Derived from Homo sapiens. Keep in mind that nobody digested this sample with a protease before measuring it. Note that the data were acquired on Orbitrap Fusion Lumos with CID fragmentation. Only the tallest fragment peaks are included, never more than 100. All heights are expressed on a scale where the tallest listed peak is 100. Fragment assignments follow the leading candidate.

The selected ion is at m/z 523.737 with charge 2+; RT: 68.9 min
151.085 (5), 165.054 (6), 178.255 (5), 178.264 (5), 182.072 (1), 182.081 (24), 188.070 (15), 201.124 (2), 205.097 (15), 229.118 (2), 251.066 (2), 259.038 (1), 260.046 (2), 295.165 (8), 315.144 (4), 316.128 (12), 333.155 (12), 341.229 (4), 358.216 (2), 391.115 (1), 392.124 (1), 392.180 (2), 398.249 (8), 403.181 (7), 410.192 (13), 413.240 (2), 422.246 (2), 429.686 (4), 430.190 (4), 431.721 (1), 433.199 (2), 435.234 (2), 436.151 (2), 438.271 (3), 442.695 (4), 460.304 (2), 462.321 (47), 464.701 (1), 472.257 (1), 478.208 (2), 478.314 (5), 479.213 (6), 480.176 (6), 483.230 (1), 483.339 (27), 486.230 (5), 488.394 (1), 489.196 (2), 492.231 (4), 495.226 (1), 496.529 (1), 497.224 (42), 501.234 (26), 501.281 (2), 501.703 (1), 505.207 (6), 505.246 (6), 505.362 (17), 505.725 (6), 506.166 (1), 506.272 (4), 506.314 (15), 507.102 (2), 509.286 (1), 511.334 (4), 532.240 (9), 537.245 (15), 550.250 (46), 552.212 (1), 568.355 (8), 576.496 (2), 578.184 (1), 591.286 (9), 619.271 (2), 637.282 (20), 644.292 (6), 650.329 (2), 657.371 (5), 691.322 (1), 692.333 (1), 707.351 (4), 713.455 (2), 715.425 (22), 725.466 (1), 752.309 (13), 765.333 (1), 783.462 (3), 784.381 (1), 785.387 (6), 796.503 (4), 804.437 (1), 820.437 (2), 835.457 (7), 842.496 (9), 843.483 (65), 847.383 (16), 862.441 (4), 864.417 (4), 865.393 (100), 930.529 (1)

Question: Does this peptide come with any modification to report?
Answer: Nope.

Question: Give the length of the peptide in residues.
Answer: 9 residues long.

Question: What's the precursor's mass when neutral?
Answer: M = (m/z − 1.00728) × 2 = 1045.459 Da.

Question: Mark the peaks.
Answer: 182.081 (y1 +Y); 295.165 (y2 +L); 410.192 (y3 +D); 497.224 (y4 +S); 644.292 (y5 +F); 201.124 (b2 +LS); 403.181 (b4 +DS); 550.250 (b5 +F); 637.282 (b6 +S); 752.309 (b7 +D); 865.393 (b8 +L); 392.180 (y3-H2O); 479.213 (y4-H2O); 532.240 (b5-H2O); 619.271 (b6-H2O); 847.383 (b8-H2O)

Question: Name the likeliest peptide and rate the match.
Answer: LSDSFSDLY
Confidence: firm
Not ruled out: none in contention
Further peaks fit a co-eluting peptide: RALGIGFQW, 2+, precursor 524.29. Ions: 205.097 (y1); 333.155 (y2); 341.229 (b3); 398.249 (b4); 511.334 (b5); 537.245 (y4); 568.355 (b6); 650.329 (y5); 707.351 (y6); 715.425 (b7); 820.437 (y7); 843.483 (b8)